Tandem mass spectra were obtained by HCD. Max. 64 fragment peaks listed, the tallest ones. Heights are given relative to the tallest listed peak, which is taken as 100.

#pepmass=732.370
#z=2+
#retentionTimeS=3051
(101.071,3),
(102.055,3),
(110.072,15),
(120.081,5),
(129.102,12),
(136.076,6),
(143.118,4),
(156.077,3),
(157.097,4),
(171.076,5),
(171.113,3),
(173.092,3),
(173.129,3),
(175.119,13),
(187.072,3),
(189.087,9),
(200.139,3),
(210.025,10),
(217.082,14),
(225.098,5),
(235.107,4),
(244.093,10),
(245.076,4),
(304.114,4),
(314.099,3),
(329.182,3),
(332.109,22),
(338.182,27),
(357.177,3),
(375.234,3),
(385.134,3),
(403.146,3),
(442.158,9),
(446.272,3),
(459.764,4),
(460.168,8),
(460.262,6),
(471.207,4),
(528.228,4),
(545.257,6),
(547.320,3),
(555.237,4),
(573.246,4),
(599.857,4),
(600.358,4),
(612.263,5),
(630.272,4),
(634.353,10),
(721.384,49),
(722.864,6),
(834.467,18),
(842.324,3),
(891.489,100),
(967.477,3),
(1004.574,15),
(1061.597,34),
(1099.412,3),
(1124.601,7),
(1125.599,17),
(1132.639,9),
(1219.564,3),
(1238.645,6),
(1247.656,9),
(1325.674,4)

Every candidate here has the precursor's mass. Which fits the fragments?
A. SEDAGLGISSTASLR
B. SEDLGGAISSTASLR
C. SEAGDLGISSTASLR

A; SEDAGLGISSTASLR. Match counts for b and y ions: 18 for A, 12 for B and 14 for C.

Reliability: almost certain, 99%
Peak annotations:
ion	m/z
Imm-E	102.055
int(GL-CO)	143.118
int(GL)	171.113
int(TA)	173.092
y1	175.119
int(DA)	187.072
a2	189.087
b2	217.082
int(DAG)	244.093
int(ED)	245.076
a3	304.114
b3-H2O	314.099
b3	332.109
int(DAGL)	357.177
y3	375.234
b4-H2O	385.134
b4	403.146
b5-H2O	442.158
y4	446.272
b5	460.168
a6	545.257
y5	547.320
b6-H2O	555.237
b6	573.246
b7-H2O	612.263
b7	630.272
y6	634.353
y7	721.384
y8	834.467
y9	891.489
y10	1004.574
y11	1061.597
y12	1132.639
y13	1247.656